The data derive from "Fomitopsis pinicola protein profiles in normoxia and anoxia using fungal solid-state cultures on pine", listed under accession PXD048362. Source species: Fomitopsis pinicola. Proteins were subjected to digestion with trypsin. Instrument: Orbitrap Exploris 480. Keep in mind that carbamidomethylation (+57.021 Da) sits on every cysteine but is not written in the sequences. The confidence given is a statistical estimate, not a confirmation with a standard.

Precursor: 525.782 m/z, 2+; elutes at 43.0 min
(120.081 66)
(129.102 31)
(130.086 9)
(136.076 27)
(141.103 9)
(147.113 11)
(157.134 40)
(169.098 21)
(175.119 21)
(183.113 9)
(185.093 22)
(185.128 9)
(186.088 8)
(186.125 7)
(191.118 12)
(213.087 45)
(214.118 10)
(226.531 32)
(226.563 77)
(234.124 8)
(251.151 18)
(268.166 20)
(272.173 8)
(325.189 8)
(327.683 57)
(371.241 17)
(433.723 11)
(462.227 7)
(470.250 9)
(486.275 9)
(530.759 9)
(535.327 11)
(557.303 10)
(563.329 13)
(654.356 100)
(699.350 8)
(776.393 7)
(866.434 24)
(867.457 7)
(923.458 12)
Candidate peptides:
  ALPDPADVPR (0.99)
Mods: none
Explained intensity: 37%
Backbone bonds with an ion: 7 of 9
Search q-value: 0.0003
Protein match: Cystathionine beta-lyase (FOMPIDRAFT_1145026, S8FT33)
Residues the ladder does not order: A1-L2, P3-D4
Assigned peaks:
(120.081 66) [?]
(129.102 31) [?]
(130.086 9) [?]
(136.076 27) [?]
(141.103 9) [?]
(147.113 11) [?]
(157.134 40) [a2]
(169.098 21) [?]
(175.119 21) [y1]
(183.113 9) [?]
(185.093 22) [?]
(185.128 9) [b2]
(186.088 8) [?]
(186.125 7) [?]
(191.118 12) [?]
(213.087 45) [?]
(214.118 10) [?]
(226.531 32) [?]
(226.563 77) [?]
(234.124 8) [?]
(251.151 18) [?]
(268.166 20) [?]
(272.173 8) [y2]
(325.189 8) [?]
(327.683 57) [y6²⁺]
(371.241 17) [y3]
(433.723 11) [y8²⁺]
(462.227 7) [?]
(470.250 9) [?]
(486.275 9) [y4]
(530.759 9) [?]
(535.327 11) [?]
(557.303 10) [y5]
(563.329 13) [?]
(654.356 100) [y6]
(699.350 8) [?]
(776.393 7) [?]
(866.434 24) [y8]
(867.457 7) [?]
(923.458 12) [?]